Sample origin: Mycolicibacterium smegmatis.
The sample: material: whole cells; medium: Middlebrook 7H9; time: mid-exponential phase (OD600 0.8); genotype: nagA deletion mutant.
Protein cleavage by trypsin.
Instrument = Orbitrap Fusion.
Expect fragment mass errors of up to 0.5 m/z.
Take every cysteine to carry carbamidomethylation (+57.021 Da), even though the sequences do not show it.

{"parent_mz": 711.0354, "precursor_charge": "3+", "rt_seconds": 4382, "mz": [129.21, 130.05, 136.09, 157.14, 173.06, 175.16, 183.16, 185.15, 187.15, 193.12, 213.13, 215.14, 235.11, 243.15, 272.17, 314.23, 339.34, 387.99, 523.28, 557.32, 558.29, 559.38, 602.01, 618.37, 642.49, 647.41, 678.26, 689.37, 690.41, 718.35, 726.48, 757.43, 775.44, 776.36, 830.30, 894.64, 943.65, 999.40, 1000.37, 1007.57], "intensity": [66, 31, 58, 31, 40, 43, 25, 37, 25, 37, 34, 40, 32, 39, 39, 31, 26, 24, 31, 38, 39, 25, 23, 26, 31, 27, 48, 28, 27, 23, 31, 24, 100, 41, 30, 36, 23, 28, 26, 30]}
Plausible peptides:
1) KAELDLSQSGVDLPPTFDAK 90%
PTMs: none; Chemical formula: C94H151N23O33; Share of listed intensity explained: 26%
Fragment ions:
- y1-18, 129.21
- b2-17, 183.16
- b5, 557.32
- y6, 678.26
- b14-18^2, 718.35
- b7, 757.43
- y7, 775.44
- y7 13C, 776.36